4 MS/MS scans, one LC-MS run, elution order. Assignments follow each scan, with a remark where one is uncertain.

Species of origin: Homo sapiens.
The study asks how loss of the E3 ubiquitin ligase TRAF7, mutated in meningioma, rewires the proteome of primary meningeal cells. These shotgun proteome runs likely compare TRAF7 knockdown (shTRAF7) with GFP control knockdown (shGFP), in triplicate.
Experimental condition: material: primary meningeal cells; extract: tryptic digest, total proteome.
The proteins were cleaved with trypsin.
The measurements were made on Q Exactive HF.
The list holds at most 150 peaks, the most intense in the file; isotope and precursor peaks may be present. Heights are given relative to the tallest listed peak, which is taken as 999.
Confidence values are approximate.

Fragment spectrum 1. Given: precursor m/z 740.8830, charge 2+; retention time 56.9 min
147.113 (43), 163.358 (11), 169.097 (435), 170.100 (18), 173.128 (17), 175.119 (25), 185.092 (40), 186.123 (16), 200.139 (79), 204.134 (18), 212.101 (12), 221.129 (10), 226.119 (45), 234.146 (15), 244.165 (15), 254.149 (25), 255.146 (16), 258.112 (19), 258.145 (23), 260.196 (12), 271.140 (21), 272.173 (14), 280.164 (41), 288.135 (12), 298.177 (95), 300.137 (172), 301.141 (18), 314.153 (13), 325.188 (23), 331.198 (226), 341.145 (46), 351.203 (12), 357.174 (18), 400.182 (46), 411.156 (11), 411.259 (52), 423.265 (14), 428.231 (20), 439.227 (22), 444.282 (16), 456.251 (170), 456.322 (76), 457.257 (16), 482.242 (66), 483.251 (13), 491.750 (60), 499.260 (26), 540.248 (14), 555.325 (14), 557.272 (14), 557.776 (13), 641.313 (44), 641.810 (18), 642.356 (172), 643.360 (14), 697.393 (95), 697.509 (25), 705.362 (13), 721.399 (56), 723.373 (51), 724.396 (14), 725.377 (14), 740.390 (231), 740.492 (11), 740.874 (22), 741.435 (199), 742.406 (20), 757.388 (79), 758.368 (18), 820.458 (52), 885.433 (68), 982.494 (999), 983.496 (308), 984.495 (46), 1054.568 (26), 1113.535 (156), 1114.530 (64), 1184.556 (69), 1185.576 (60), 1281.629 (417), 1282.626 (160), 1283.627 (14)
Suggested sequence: AKPAMPQDSVPSPR - 0.99
Modifications: none
Theoretical neutral mass: 1479.7504 Da
Intensity explained: 68%
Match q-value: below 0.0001
Fragment ions: 169.10: int(PA), 170.10: int(PA) iso1, 175.12: y1, 185.09: int(PS), 200.14: b2, 226.12: int(PQ), 255.15: y2-NH3, 272.17: y2, 280.16: b3-NH3, 300.14: int(PAM), 301.14: int(PAM) iso1, 341.15: int(PQD), 351.20: b4-NH3, 428.23: int(KPAM), 439.23: y4-NH3, 456.25: y4, 457.26: y4 iso1, 482.24: b5-NH3, 491.75: y9++, 555.33: y5, 557.27: y10++, 557.78: y10++ iso1, 641.31: y12++, 641.81: y12++ iso1, 642.36: y6, 643.36: y6 iso1, 705.36: y13++, 757.39: y7, 885.43: y8, 982.49: y9, 983.50: y9 iso1, 984.50: y9 iso2, 1113.54: y10, 1114.53: y10 iso1, 1281.63: y12, 1282.63: y12 iso1, 1283.63: y12 iso2

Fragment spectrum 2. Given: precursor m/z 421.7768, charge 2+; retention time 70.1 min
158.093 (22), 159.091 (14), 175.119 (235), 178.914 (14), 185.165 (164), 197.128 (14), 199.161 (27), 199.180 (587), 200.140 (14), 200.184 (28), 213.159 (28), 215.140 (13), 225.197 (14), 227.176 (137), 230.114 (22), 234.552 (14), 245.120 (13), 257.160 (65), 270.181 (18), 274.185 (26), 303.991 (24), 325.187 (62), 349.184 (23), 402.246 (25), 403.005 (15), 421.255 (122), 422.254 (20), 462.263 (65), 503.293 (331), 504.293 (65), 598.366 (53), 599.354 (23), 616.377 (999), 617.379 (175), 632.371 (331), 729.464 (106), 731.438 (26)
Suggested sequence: LIITQVR - 0.65; LLLTQVR - 0.35
Fragment ions (first sequence): 158.09: y1-NH3, 175.12: y1, 197.13: int(IT-H2O), 199.18: a2, 200.18: a2 iso1, 215.14: int(IT), 227.18: b2, 230.11: int(TQ), 257.16: y2-NH3, 274.19: y2, 402.25: y3, 503.29: y4, 504.29: y4 iso1, 598.37: y5-H2O, 599.35: y5-NH3, 616.38: y5, 617.38: y5 iso1, 729.46: y6

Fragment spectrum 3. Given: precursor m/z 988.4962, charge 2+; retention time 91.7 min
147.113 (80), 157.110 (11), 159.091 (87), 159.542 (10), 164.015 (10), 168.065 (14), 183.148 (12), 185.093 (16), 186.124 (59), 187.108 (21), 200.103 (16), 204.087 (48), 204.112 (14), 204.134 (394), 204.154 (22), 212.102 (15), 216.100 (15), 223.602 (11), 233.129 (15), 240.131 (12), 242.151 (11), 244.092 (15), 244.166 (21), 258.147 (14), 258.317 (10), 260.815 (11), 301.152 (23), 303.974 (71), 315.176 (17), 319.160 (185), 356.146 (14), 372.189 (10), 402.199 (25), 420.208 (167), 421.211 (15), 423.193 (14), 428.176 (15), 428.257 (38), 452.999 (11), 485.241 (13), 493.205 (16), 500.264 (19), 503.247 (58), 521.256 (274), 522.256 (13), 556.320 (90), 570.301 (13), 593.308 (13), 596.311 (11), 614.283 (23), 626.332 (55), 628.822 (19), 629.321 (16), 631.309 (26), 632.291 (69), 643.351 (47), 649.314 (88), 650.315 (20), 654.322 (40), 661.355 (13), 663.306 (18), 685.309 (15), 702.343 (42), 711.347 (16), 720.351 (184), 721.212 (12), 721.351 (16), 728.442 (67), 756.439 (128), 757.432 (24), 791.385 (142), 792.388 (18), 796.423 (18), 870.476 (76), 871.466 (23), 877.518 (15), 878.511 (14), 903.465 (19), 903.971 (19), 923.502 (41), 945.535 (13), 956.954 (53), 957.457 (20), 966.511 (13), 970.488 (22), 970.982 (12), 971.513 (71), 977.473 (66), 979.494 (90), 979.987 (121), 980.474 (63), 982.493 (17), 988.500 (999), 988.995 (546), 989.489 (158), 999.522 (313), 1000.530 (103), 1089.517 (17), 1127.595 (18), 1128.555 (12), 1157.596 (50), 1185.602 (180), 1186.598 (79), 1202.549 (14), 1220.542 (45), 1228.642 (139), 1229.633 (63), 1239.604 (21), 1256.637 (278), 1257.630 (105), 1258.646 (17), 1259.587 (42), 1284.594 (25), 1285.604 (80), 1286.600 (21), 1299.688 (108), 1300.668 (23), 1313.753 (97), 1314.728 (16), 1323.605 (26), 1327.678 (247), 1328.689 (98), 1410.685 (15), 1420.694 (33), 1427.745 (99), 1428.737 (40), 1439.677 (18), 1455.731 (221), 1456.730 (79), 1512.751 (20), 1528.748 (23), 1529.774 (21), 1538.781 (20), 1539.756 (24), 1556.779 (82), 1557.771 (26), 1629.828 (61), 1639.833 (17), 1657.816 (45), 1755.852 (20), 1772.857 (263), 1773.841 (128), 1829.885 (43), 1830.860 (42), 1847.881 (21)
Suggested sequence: RSALQSINEWAAQTTDGK - 0.99
Modifications: none
Theoretical neutral mass: 1974.9759 Da
Intensity explained: 79%
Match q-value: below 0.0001
Fragment ions: 147.11: y1, 159.09: imm W, 186.12: y2-H2O, 187.11: y2-NH3, 200.10: int(AQ), 204.13: y2, 216.10: int(QS), 242.15: int(LQ), 244.09: int(NE), 301.15: y3-H2O, 315.18: b3, 319.16: y3, 372.19: int(AAQT), 402.20: y4-H2O, 420.21: y4, 421.21: y4 iso1, 428.26: b4, 500.26: b9++, 503.25: y5-H2O, 521.26: y5, 522.26: y5 iso1, 556.32: b5, 593.31: b10++, 626.33: b6-NH3, 628.82: b11++, 629.32: b11++ iso1, 631.31: y6-H2O, 632.29: y6-NH3, 643.35: b6, 649.31: y6, 650.32: y6 iso1, 702.34: y7-H2O, 720.35: y7, 721.35: y7 iso1, 728.44: a7, 756.44: b7, 791.39: y8, 792.39: y8 iso1, 870.48: b8, 977.47: y9, 979.49: parent-H2O++, 979.99: parent-NH3++, 982.49: b9-NH3, 988.50: parent++, 989.00: parent++ iso1, 989.49: parent++ iso2, 999.52: b9, 1000.53: b9 iso1, 1185.60: b10, 1186.60: b10 iso1, 1202.55: y11-H2O, 1220.54: y11, 1228.64: a11, 1239.60: b11-NH3, 1256.64: b11, 1257.63: b11 iso1, 1327.68: b12, 1328.69: b12 iso1, 1427.75: a13, 1428.74: a13 iso1, 1455.73: b13, 1456.73: b13 iso1, 1538.78: b14-H2O, 1539.76: b14-NH3, 1556.78: b14, 1557.77: b14 iso1, 1629.83: a15, 1657.82: b15, 1772.86: b16, 1829.89: b17

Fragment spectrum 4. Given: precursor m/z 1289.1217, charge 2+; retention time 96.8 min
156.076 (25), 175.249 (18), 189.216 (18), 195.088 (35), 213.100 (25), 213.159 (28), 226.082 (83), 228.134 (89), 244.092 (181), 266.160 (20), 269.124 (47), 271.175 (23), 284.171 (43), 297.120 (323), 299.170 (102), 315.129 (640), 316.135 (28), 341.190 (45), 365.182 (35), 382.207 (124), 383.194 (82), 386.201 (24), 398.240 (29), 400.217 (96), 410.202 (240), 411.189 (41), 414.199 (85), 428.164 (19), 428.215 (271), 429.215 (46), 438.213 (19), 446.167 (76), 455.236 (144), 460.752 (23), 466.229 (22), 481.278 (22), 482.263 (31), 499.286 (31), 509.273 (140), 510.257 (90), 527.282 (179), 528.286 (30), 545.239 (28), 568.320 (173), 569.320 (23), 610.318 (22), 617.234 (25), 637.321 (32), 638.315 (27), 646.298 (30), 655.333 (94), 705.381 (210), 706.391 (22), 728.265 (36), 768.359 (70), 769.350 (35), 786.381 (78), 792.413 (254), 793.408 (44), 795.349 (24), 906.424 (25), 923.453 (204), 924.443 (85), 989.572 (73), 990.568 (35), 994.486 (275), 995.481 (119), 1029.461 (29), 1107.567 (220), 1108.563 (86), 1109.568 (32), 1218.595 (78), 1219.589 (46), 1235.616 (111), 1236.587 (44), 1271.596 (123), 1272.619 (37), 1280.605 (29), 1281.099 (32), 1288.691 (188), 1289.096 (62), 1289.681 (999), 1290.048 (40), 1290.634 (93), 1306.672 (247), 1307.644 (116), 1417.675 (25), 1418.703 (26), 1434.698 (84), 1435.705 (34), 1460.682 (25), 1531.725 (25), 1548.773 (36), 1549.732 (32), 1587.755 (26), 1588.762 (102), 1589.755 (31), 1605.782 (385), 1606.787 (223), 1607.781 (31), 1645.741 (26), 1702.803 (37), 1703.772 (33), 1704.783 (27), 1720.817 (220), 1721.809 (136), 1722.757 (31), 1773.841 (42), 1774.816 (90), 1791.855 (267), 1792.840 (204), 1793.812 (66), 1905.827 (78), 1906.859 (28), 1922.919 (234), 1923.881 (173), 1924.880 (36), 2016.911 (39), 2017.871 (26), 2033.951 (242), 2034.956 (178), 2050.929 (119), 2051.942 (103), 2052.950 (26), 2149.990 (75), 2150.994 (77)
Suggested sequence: ENALVQMADGNQAQLAMSHLNGHK - 0.99
Modifications: none
Theoretical neutral mass: 2576.2224 Da
Intensity explained: 71%
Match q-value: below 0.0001
Fragment ions: 195.09: int(GH), 213.16: int(LV), 226.08: b2-H2O, 228.13: int(VQ), 244.09: b2, 266.16: y2-H2O, 284.17: y2, 297.12: b3-H2O, 299.17: int(NAL), 315.13: b3, 316.14: b3 iso1, 341.19: y3, 398.24: int(NALV), 400.22: a4, 410.20: b4-H2O, 411.19: b4-NH3, 428.22: b4, 429.22: b4 iso1, 438.21: y4-NH3, 446.17: int(QMAD), 455.24: y4, 499.29: a5, 509.27: b5-H2O, 510.26: b5-NH3, 527.28: b5, 528.29: b5 iso1, 568.32: y5, 569.32: y5 iso1, 637.32: b6-H2O, 638.32: b6-NH3, 655.33: b6, 705.38: y6, 768.36: b7-H2O, 769.35: b7-NH3, 786.38: b7, 792.41: y7, 906.42: y8-NH3, 923.45: y8, 994.49: y9, 995.48: y9 iso1, 1029.46: b10, 1107.57: y10, 1108.56: y10 iso1, 1109.57: y10 iso2, 1218.60: y11-NH3, 1219.59: y11-NH3 iso1, 1235.62: y11, 1280.61: parent-NH3++, 1281.10: parent-NH3++ iso1, 1306.67: y12, 1417.68: y13-NH3, 1434.70: y13, 1435.71: y13 iso1, 1531.73: y14-NH3, 1548.77: y14, 1587.76: y15-H2O, 1588.76: y15-NH3, 1589.76: y15-NH3 iso1, 1605.78: y15, 1606.79: y15 iso1, 1607.78: y15 iso2, 1702.80: y16-H2O, 1703.77: y16-NH3, 1704.78: y16-NH3 iso1, 1720.82: y16, 1721.81: y16 iso1, 1773.84: y17-H2O, 1774.82: y17-NH3, 1791.86: y17, 1922.92: y18, 2033.95: y19-NH3, 2034.96: y19-NH3 iso1, 2050.93: y19, 2051.94: y19 iso1, 2052.95: y19 iso2, 2149.99: y20, 2150.99: y20 iso1